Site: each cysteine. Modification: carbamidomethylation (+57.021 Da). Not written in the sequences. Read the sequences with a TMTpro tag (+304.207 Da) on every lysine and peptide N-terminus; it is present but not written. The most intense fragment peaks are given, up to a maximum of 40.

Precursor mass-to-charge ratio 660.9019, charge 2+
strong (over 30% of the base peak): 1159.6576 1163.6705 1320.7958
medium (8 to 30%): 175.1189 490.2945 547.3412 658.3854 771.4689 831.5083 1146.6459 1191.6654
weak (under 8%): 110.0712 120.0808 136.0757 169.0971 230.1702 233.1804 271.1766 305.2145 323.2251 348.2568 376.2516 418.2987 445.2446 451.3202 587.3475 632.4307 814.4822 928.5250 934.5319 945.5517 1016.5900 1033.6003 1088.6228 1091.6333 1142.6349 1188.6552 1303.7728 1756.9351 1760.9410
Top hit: ANPALYVLR
Estimated probability: 0.99
Formula: C55[13C]7H102N14[15N]2O15; Calculated mass: 1319.7886 Da; Intensity explained: 38%; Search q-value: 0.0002; Protein match: Pre-mRNA-processing-splicing factor 8 (Prpf8, G3V6H2); Stretches of unproven order: none
Identified fragments: Y immonium (136.08), y1 (175.12), y2-NH3 (271.18), tag ion (305.21), a1 (348.26), b1 (376.25), PALY internal (445.24), b2 (490.29), b3 (587.35), b4 (658.39), b5 (771.47), y7-NH3 (814.48), y7 (831.51), y8-NH3 (928.53), b6 (934.53), y8 (945.55), b7 (1033.60), p (1320.80)

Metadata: The sample was obtained from Rattus norvegicus. Sample details: material: hippocampus; time: aged (70 weeks old at start); tmt mix: ethanol gavage and water gavage rats; fraction: 12. Protease for the digest: trypsin. The data come from Q Exactive HF.